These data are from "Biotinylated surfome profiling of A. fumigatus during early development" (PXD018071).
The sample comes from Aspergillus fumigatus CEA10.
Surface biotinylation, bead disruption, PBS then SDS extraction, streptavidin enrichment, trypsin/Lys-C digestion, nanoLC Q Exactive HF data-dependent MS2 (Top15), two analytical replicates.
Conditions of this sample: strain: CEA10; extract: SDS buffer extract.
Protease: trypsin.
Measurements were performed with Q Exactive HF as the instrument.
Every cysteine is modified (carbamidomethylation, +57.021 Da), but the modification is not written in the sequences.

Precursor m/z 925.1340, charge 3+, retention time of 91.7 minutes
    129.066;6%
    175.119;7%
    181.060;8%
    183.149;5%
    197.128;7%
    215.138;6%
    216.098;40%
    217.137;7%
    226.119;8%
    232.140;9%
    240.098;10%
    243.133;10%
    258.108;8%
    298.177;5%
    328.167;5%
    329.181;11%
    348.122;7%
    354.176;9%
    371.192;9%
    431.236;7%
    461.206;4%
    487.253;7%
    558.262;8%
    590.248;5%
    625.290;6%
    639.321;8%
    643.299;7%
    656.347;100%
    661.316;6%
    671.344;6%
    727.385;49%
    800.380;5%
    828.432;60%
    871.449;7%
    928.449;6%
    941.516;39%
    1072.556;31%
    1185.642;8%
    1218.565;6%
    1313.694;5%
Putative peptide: SQLGTSSPISMELEQLMLTAPQQAGR, confident, 99%
Formula: C116H197N33O41S2
Calculated monoisotopic mass: 2772.3786 Da
Matched intensity: 91%
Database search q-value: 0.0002
Organism: Aspergillus fumigatus
Measured neutral mass: 2772.380 Da
Residues the ladder does not order: S1-Q2, G4-T5, P8-I9, S10-E12, L13-E14, P21-Q22, Q23-A24
Assignments:
y1 175.119
y2 232.140
y4 431.236
y6 656.347
y7 727.385
y8 828.432
y9 941.516
y10 1072.556
y11 1185.642
y12 1313.694
b2 216.098
b3 329.181
b5 487.253
b7 661.316
b9 871.449
b12 1218.565
y6-NH3 639.321
b7-H2O 643.299
int. AG 129.066
int. LT-H2O 197.128
int. LT 215.138
int. PQ 226.119
int. EQ-H2O 240.098
int. EL 243.133
int. EQ 258.108
int. SPI 298.177
int. SME 348.122
int. PQQ 354.176
int. LEQ 371.192
int. ISME 461.206
int. PISME 558.262
int. PISMEL 671.344